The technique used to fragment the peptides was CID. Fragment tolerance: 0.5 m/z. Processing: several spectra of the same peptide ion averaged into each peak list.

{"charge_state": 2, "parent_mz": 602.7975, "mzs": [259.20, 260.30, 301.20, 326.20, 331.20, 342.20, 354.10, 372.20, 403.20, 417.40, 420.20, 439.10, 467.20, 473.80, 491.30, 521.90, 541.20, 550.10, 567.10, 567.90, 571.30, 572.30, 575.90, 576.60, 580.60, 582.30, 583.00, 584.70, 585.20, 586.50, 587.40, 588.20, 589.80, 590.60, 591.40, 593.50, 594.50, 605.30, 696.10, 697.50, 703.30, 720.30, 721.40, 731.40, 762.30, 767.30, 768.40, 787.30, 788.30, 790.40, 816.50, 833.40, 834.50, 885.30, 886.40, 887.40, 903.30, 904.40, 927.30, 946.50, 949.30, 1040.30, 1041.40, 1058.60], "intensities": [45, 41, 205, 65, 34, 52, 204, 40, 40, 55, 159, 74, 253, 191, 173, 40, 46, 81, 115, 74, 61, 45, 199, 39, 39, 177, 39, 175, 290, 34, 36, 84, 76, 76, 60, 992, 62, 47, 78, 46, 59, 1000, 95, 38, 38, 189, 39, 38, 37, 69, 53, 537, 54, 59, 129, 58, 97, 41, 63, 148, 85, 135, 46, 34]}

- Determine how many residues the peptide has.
  Peptide length = 10 residues.

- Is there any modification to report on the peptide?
  Yes, as follows: carbamidomethylation on C8.

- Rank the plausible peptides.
  EEILDNAC(+57.02)LK [99%]

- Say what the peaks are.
  420.20 y3 | 491.30 y4 | 605.30 y5 | 720.30 y6 | 833.40 y7 | 946.50 y8 | 473.80 y8++ | 259.20 b2 | 372.20 b3 | 403.20 y3-NH3 | 588.20 y5-NH3 | 703.30 y6-NH3 | 354.10 b3-H2O | 467.20 b4-H2O | 582.30 b5-H2O | 767.30 b7-H2O | 927.30 b8-H2O | 593.50 p-H2O++ | 721.40 y6 M+1 | 834.50 y7 M+1

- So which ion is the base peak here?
  The identity of the m/z 720.30 peak is y6: the last 6 residues (DNACLK), charge 1+.